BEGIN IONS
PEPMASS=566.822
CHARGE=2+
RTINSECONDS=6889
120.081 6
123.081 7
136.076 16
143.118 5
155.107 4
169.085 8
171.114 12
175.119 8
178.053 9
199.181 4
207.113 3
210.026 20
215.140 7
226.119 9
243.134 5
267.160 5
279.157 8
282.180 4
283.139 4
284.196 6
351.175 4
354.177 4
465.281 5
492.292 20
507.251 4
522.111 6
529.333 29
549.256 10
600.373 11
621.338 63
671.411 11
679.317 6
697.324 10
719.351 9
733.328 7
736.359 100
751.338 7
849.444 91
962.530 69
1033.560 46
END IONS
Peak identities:
- 120.081: immonium F
- 143.118: a2
- 171.114: b2
- 175.119: y1
- 284.196: b3
- 492.292: y4
- 621.338: y5
- 736.359: y6
- 849.444: y7
- 962.530: y8
- 1033.560: y9
Matches: {"VALLDEGFLR": "very strong"}
Molecular formula: C52H85N13O15 | Theoretical neutral mass: 1131.6288 Da | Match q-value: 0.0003 | Organism: Chlamydomonas reinhardtii | Order taken from the database: G7-L9

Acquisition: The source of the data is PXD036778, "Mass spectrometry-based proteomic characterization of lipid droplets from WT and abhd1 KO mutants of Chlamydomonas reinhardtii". Sample origin: Chlamydomonas reinhardtii. Conditions of this sample: material: isolated lipid droplets; treatment: nitrogen starvation; genotype: wild type. The digesting enzyme was trypsin. Instrument of acquisition: Q Exactive HF.